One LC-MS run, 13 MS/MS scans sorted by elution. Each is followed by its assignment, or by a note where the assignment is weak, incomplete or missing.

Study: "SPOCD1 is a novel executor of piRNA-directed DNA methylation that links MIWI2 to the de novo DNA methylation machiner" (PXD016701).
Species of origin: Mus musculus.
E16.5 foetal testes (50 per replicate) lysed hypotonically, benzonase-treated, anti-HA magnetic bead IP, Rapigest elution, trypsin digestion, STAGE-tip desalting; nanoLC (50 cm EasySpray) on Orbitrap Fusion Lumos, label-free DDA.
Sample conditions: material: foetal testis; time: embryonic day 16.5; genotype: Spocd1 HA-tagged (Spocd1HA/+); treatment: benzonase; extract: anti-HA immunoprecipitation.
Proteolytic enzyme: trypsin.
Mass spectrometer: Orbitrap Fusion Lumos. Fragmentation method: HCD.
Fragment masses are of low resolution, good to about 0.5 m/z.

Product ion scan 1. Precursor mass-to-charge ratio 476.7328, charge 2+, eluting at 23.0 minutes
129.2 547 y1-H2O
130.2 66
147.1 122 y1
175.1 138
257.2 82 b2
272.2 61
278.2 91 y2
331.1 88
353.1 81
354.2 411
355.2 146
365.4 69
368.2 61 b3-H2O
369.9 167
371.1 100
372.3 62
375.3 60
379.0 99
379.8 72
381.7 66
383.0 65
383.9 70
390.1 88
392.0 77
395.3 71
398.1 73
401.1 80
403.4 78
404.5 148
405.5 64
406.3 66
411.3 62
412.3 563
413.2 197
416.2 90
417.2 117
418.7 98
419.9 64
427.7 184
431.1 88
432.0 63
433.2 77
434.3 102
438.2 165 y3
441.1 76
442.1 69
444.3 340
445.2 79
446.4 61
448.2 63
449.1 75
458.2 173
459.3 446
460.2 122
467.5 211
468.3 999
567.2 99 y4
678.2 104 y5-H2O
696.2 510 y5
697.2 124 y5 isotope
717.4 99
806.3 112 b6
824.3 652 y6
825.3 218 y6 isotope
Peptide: KKEEC(+57.02)MK (0.99)
Intensity explained: 29%
Bond coverage: 6 of 6
From protein: Structural maintenance of chromosomes protein 3 (Smc3, Q9CW03)

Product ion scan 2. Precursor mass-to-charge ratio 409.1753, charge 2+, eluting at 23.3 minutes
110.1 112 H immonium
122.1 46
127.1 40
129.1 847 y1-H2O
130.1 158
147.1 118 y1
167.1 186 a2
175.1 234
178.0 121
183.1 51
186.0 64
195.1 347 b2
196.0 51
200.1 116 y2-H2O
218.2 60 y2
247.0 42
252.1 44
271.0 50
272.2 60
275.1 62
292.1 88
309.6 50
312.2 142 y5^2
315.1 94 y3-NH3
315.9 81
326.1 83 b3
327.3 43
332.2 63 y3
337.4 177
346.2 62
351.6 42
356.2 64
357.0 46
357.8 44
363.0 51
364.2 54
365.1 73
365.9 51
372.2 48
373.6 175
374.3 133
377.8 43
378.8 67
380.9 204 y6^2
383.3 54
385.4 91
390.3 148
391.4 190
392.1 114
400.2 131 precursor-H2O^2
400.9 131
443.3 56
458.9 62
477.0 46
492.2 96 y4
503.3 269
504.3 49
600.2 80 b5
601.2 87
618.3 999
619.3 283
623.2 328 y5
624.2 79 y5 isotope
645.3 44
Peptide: GHMC(+57.02)NAK (0.99)
Intensity explained: 38%
Bond coverage: 6 of 6

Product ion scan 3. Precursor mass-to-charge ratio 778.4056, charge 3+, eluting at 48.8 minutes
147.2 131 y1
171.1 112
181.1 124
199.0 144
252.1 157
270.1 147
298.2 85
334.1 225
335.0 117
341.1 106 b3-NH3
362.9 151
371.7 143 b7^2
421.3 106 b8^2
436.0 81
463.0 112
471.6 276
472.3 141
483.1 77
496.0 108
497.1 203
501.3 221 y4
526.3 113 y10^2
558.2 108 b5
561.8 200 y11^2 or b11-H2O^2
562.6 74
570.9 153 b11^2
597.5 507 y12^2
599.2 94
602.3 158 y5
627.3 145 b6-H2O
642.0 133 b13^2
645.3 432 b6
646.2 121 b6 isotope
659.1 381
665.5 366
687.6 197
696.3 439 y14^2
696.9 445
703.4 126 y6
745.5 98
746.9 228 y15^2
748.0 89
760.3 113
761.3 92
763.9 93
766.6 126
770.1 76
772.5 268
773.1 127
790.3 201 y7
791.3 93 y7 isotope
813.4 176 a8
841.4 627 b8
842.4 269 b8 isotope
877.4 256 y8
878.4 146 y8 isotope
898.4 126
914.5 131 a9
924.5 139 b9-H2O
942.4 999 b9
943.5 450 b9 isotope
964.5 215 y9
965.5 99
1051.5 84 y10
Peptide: RSNISSPVTPTAASSSSTTPTRK (0.99)
Intensity explained: 59%
Bond coverage: 14 of 22

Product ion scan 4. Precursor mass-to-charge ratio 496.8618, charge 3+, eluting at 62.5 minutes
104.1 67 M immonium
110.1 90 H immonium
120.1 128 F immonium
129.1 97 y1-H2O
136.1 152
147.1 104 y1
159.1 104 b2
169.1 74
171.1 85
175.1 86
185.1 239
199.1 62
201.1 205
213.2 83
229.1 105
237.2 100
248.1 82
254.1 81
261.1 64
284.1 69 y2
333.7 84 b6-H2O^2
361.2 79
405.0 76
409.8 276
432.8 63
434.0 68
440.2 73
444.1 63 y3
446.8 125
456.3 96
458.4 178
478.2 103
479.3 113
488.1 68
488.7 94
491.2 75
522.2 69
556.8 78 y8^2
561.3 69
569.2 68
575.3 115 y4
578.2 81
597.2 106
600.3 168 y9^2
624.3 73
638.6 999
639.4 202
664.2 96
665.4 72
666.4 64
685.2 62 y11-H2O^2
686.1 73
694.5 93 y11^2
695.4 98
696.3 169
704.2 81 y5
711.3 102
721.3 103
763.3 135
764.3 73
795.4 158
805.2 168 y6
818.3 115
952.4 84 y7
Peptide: TGMSC(+57.02)FTEMC(+57.02)HK (0.99)
Intensity explained: 22%
Bond coverage: 11 of 11
From protein: Piwi-like protein 4 (Piwil4, Q8CGT6)

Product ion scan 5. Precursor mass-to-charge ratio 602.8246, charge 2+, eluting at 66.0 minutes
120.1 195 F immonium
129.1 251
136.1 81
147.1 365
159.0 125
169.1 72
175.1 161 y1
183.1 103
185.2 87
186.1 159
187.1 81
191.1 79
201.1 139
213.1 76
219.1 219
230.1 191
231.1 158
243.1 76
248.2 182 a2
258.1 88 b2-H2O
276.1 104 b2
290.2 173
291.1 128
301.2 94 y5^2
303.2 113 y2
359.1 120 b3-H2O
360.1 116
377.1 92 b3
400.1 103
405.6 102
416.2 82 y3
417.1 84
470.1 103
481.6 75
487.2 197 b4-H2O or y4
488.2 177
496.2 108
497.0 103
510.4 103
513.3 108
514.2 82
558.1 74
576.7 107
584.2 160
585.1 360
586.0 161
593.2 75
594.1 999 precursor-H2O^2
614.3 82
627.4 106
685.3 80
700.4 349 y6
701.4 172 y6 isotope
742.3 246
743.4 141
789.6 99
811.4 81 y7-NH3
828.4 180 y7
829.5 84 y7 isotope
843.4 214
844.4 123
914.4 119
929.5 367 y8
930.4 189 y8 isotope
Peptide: QFTQVNALQR (0.99)
Intensity explained: 39%
Bond coverage: 7 of 9
From protein: GDNF-inducible zinc finger protein 1 (Gzf1, Q4VBD9)

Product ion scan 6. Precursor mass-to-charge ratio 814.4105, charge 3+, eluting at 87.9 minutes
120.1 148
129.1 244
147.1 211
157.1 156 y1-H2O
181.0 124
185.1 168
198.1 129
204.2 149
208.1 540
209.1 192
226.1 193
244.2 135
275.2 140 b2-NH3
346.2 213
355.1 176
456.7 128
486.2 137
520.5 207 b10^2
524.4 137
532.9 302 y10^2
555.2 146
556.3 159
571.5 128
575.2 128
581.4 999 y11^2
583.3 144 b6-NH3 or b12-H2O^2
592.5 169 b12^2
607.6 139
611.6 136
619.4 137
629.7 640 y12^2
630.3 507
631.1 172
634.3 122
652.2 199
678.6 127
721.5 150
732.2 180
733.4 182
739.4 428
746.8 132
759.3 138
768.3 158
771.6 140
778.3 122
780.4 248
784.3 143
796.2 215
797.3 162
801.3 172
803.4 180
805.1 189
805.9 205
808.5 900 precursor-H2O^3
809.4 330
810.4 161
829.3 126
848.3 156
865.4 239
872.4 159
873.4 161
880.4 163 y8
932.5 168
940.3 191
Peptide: KYGGPPPGWVGSPPPSGSEVYIGR (0.65); alternatively GKTISLADFLAEDGGTGGGSTYVPK (0.05)

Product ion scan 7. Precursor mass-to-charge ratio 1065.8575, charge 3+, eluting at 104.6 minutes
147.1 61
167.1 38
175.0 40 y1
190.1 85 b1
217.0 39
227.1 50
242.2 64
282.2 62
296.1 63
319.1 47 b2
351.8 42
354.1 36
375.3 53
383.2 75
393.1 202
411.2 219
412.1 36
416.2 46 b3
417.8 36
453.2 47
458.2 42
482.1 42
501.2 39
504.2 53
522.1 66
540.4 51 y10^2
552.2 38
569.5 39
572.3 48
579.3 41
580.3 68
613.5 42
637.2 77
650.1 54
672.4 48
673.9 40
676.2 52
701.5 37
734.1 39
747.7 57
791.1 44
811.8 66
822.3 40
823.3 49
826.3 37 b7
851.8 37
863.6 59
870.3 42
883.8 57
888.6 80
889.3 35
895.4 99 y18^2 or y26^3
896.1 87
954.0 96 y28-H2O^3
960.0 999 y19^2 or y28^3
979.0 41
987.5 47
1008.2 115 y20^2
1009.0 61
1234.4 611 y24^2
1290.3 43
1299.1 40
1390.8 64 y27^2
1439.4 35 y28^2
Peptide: (+42.01)-M(+15.99)EPPSEPEPEPQPLAEASAAAPLRAPEVAR (0.90)
Intensity explained: 45%
Bond coverage: 8 of 29
From protein: Unconventional prefoldin RPB5 interactor (Uri1, Q3TLD5)

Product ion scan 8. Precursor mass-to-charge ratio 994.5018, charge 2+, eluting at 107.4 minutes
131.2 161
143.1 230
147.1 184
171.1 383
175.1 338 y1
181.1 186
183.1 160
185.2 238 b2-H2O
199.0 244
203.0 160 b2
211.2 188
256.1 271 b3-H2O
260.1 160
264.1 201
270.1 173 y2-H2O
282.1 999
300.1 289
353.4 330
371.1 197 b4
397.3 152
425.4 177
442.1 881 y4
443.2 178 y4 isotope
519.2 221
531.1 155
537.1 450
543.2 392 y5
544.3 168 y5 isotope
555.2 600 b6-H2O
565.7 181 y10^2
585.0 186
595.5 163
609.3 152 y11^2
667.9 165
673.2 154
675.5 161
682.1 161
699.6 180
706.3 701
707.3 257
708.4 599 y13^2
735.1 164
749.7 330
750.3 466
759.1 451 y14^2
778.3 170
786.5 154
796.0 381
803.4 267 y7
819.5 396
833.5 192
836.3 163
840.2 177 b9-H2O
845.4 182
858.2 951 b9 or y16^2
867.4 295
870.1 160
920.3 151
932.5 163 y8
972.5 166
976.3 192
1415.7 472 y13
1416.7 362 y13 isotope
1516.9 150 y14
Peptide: DSAPTTPTSPTEFLTPGLR (0.99)
Intensity explained: 42%
Bond coverage: 11 of 18
From protein: Sacsin (Sacs, Q9JLC8)

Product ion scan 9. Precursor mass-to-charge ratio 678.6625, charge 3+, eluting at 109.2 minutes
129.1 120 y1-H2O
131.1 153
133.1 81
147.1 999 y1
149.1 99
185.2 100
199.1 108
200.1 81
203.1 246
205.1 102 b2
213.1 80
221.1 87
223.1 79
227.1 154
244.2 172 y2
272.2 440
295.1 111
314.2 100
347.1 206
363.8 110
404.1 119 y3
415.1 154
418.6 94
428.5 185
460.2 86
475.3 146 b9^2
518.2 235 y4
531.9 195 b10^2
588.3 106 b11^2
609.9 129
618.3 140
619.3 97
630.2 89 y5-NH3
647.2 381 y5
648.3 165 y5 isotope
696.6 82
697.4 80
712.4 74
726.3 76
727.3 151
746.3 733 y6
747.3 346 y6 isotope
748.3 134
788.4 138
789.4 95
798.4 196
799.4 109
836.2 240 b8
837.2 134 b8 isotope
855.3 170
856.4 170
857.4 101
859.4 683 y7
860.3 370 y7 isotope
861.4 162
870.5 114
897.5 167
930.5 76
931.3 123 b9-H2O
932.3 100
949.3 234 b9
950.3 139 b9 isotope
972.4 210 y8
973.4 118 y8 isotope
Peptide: GM(+15.99)GM(+15.99)NSPELLLLVENC(+57.02)PK (0.99)
Intensity explained: 54%
Bond coverage: 11 of 17
From protein: Symplekin (Sympk, Q80X82)

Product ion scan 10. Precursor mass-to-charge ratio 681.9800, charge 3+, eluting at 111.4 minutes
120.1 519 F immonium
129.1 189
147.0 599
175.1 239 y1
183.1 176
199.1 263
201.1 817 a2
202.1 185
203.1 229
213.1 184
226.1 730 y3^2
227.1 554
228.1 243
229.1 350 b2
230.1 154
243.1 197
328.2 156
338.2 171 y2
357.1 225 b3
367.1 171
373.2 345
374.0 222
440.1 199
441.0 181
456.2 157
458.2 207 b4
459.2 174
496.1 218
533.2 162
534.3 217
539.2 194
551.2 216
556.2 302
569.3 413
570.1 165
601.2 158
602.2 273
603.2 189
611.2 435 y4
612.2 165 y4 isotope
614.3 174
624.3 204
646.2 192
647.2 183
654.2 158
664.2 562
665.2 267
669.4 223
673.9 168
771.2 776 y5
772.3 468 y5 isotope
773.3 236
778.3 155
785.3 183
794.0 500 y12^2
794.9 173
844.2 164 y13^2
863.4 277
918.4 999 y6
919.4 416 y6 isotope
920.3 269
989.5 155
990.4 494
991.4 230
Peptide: DLQTPESQNLFC(+57.02)C(+57.02)LYR (0.99)
Intensity explained: 39%
Bond coverage: 9 of 15
From protein: Protein VAC14 homolog (Vac14, Q80WQ2)

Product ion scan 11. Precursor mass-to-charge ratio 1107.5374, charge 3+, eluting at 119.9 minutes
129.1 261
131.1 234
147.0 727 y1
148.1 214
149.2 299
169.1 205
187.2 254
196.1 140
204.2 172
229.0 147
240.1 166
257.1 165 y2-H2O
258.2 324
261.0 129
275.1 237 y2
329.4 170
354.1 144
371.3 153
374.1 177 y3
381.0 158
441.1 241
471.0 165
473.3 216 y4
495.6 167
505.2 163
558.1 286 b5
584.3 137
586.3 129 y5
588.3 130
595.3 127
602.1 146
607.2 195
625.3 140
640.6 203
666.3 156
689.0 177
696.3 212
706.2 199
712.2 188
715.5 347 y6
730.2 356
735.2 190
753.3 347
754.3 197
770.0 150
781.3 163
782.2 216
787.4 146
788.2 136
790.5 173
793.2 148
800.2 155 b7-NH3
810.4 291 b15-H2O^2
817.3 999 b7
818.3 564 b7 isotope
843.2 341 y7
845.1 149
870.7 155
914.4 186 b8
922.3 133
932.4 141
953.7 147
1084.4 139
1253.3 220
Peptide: SPPM(+15.99)EMQPPVSPQQSEC(+57.02)NPVGALQELVVQK (0.75); alternatively SPPMEM(+15.99)QPPVSPQQSEC(+57.02)NPVGALQELVVQK (0.10)
From protein: RISC-loading complex subunit TARBP2 (Tarbp2, P97473)

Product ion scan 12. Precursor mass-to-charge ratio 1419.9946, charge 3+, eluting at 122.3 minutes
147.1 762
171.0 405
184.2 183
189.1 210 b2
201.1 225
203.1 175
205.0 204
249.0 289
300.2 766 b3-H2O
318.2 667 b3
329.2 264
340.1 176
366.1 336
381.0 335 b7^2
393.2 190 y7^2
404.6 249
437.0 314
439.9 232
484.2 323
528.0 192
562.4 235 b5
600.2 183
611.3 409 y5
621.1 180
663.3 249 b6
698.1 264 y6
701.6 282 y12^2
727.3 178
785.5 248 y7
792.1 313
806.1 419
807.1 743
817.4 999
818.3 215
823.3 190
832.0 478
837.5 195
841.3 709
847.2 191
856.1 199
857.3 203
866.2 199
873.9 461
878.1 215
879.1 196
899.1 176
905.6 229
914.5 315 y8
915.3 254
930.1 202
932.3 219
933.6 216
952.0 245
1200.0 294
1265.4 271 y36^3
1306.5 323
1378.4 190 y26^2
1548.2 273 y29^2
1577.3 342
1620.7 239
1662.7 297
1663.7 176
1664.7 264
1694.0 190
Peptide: TSEFPTPLFSGPLEPVAC(+57.02)GSVISEGSPLTEQEESSPSHDR (0.90)
Intensity explained: 25%
Bond coverage: 13 of 39
From protein: SRSF protein kinase 2 (Srpk2, O54781)

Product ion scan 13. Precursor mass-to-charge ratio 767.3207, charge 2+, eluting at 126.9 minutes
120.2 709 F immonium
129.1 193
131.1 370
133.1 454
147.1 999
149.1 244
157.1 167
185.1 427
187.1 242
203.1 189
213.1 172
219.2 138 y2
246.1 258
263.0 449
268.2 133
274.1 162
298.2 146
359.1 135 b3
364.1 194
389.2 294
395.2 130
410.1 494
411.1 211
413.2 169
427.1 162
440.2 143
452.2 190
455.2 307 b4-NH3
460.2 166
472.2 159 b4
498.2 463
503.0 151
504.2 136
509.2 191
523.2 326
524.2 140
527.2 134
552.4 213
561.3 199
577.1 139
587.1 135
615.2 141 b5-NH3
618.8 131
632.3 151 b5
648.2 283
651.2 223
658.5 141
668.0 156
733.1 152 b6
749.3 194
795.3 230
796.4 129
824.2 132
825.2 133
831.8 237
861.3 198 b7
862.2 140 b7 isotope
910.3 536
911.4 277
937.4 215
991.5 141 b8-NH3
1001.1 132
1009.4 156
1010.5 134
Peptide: QDDLC(+57.02)TQFFC(+57.02)LS (0.90)
Intensity explained: 16%
Bond coverage: 6 of 11
From protein: Nucleolar complex protein 4 homolog (Noc4l, Q8BHY2)